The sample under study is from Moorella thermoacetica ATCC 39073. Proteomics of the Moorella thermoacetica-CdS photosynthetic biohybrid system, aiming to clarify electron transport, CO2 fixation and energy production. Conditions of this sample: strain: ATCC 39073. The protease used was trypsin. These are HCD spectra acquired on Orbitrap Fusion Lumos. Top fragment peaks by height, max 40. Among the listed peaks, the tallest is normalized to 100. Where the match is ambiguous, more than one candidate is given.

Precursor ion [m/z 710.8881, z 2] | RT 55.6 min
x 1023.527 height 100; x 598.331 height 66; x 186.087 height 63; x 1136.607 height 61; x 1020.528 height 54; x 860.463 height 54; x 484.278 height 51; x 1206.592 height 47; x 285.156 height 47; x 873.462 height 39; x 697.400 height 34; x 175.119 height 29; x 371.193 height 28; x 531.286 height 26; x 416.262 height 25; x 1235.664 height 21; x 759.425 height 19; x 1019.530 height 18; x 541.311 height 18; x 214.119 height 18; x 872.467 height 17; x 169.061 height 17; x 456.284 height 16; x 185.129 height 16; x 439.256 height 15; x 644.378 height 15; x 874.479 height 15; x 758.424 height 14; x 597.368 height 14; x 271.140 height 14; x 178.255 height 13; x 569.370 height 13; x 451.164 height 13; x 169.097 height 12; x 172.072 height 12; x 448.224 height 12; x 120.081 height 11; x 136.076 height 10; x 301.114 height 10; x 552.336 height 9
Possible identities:
  GQVIYYVGPTPAR (fairly high)
Chemical formula: C66H101N17O18
Share of listed intensity explained: 47%
Cleavages seen: 8 of 12
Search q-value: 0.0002
Measured neutral mass: 1419.762 Da
Order taken from the database: G1-Q2, P9-A12
Ions assigned: {"175.119": "y1", "541.311": "y5", "598.331": "y6", "697.400": "y7", "860.463": "y8", "1023.527": "y9", "1136.607": "y10", "186.087": "b2", "285.156": "b3", "169.061": "b2-NH3", "169.097": "int. PA", "136.076": "immonium Y"}